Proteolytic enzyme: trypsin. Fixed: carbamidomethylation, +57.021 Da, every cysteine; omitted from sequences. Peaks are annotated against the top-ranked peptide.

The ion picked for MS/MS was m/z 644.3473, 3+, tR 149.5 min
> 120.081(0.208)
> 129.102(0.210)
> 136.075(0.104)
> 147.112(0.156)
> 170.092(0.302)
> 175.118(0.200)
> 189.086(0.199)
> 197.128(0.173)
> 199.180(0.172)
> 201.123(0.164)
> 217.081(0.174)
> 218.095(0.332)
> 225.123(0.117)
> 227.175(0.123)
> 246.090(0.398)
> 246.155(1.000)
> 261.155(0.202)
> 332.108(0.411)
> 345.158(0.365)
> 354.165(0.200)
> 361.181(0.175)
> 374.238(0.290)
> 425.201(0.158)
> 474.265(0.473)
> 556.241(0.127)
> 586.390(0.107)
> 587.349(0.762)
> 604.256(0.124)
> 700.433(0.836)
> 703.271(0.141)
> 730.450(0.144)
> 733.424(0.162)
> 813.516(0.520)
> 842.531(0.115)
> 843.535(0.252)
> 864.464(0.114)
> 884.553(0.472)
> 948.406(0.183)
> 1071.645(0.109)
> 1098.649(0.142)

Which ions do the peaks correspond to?
175.118 y1 +R
246.155 y2 +A
361.181 y3 +D
474.265 y4 +I
587.349 y5 +L
700.433 y6 +I
813.516 y7 +I
884.553 y8 +A
1098.649 y10 +DV
246.090 b2 +NM
345.158 b3 +V
948.406 b10
218.095 a2
189.086 int(ST)
199.180 int(II-CO)
201.123 int(VT)
227.175 int(II)

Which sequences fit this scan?
NMVTGASTADVAIILIDAR (99%)

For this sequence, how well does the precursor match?
m/z calculated: 644.3471. Resulting error: +0.4 ppm.

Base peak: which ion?
That peak, m/z 246.155, is y2: the last 2 residues (AR), charge 1+.